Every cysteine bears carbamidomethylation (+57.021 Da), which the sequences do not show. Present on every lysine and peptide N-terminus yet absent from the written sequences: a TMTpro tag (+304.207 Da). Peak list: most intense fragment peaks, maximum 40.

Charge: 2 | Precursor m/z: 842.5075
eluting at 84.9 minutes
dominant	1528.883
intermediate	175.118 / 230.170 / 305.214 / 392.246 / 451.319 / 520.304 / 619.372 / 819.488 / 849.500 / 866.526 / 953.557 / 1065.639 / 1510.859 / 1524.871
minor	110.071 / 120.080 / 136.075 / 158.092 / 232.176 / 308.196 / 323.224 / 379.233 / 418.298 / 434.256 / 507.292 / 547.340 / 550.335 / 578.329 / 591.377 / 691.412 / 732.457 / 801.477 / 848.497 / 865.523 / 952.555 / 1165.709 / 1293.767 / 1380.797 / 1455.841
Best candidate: SQVISPPLAQAIR
Posterior probability: 99%
Modified residues: only the fixed ones | Chemical formula: C69[13C]7H131N19[15N]2O21 | Error: +0.0 ppm | Bond coverage: 6 of 12 | Organism: Mus musculus | Neutral mass: 1683.000 Da
Labelled peaks: 175.12 -> y1 +R, 865.52 -> y8, 952.56 -> y9 +S, 1065.64 -> y10 +I, 392.25 -> b1 +S, 520.30 -> b2 +Q, 619.37 -> b3 +V, 732.46 -> b4 +I, 819.49 -> b5 +S, 158.09 -> y1-NH3, 848.50 -> y8-NH3, 801.48 -> b5-H2O, 591.38 -> a3, 308.20 -> PPL internal, 379.23 -> PPLA internal, 507.29 -> PPLAQ internal, 578.33 -> PPLAQA internal, 305.21 -> whole tag

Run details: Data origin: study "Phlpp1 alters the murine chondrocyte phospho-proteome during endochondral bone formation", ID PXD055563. Sample from Mus musculus. Recorded for this sample: material: chondrocytes; extract: total protein (unenriched); fraction: 09. Proteolysis was carried out with trypsin. MS used: Orbitrap Fusion Lumos.